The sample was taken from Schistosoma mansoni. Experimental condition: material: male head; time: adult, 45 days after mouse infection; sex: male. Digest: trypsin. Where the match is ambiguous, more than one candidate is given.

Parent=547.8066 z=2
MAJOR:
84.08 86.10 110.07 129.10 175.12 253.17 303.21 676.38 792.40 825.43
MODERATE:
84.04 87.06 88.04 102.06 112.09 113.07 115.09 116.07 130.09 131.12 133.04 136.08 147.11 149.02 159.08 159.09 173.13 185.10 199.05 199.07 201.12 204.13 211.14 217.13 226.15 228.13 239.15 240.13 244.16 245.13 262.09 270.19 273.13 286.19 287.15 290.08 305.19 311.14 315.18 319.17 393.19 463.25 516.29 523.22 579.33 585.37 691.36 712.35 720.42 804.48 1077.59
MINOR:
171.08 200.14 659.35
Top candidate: LRPFYDKR
Chance of being right: 0.90
PTMs: none
Calculated mass: 1093.6033 Da
Precursor error: -4.2 ppm
Share of listed intensity explained: 44%
Bonds covered: 3 of 7
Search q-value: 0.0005
Taxon: Schistosoma mansoni
Observed mass: 1093.599 Da
Residues whose order the peaks leave open: L1-R2, P3-D6
Peak labels: 84.08: immonium K-NH3, 86.10: immonium L/I, 88.04: immonium D, 112.09: immonium R-NH3, 136.08: immonium Y, 175.12: y1, 253.17: b2-NH3, 270.19: b2, 286.19: y2-NH3, 303.21: y2, 523.22: int PFYD, 792.40: b6, 825.43: y6
Probable second peptide in the scan: C(cam)EKPFLGSR, 2+, precursor 547.28. Ions: 290.08: b2, 319.17: y3, 579.33: y5, 676.38: y6, 804.48: y7